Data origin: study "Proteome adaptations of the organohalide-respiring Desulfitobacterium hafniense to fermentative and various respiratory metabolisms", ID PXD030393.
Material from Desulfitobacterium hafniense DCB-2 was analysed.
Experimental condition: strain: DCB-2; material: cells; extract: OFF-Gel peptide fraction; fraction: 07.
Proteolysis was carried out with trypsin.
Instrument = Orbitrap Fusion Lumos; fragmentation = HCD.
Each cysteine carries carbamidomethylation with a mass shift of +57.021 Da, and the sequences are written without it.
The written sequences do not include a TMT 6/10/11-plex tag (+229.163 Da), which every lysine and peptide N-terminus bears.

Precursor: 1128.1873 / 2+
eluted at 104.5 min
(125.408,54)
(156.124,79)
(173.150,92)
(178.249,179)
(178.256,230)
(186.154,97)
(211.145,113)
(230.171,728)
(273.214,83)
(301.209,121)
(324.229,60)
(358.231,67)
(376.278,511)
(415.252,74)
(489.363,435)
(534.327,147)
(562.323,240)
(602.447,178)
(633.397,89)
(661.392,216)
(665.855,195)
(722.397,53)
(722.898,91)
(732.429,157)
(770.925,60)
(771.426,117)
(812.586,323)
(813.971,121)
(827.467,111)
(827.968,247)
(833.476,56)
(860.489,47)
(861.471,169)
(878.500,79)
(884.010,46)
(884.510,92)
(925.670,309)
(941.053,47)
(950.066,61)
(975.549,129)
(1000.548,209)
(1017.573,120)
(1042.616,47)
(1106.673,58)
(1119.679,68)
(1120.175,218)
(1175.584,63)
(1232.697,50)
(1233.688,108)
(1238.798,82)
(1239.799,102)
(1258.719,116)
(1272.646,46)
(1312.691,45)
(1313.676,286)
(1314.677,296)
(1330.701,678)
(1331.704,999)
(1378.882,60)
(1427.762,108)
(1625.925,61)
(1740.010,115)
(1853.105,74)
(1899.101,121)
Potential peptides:
1. AGGFVAERPTDIPLILK: 99%
Monoisotopic mass: 2254.3455 Da; Error: +6.5 ppm; Explained intensity: 73%; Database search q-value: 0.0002; Species: Desulfitobacterium hafniense
Peak assignments:
* 211.15 = IP internal
* 230.17 = tag ion
* 273.21 = a1
* 301.21 = b1
* 324.23 = IPL internal
* 358.23 = b2
* 376.28 = y1
* 415.25 = b3
* 489.36 = y2
* 534.33 = a4
* 562.32 = b4
* 602.45 = y3
* 633.40 = a5
* 661.39 = b5
* 665.86 = b11^2
* 722.40 = b12^2
* 722.90 = b12^2+i
* 732.43 = b6
* 770.93 = b13^2
* 812.59 = y5
* 827.47 = b14^2
* 833.48 = a7
* 861.47 = b7
* 884.01 = b15^2
* 884.51 = b15^2+i
* 925.67 = y6
* 941.05 = y15-17^2
* 1000.55 = b8-17
* 1017.57 = b8
* 1119.68 = p-17^2
* 1238.80 = y9
* 1239.80 = y9+i
* 1312.69 = b11-18
* 1313.68 = b11-17
* 1314.68 = b11-17+i
* 1330.70 = b11
* 1331.70 = b11+i